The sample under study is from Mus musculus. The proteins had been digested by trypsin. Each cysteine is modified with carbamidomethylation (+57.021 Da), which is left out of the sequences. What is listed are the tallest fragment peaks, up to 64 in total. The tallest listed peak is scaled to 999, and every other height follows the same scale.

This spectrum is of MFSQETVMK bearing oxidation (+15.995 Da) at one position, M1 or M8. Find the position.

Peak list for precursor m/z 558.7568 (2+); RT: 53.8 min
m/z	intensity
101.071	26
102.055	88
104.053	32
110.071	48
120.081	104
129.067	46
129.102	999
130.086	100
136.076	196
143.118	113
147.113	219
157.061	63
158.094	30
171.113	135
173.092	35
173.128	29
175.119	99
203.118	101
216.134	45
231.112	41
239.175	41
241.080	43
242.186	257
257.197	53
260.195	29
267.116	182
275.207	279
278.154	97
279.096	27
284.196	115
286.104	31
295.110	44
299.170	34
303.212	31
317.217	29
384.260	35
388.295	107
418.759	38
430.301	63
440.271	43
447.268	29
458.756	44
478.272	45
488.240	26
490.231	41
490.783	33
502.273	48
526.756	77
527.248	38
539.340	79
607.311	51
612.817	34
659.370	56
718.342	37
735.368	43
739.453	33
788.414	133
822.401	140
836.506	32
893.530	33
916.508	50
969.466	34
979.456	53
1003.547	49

Ion evidence (y(2) at 278.154, y(5) at 607.311 and y(7) at 822.401) fits M1, not M8. The modified site is M1, giving M(+15.99)FSQETVMK.

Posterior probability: 0.99
Peaks accounted for: imm(Q) at 101.071, imm(E) at 102.055, imm(M) at 104.053, imm(F) at 120.081, y(1)-H2O at 129.102, y(1)-NH3 at 130.086, y(1) at 147.113, b(2)-CH4SO at 231.112, a(2) at 267.116, y(2) at 278.154, b(2) at 295.110, y(4) at 478.272, p-CH4SO++ at 526.756, y(5) at 607.311, y(6)-NH3 at 718.342, y(6) at 735.368, y(7) at 822.401, y(8) at 969.466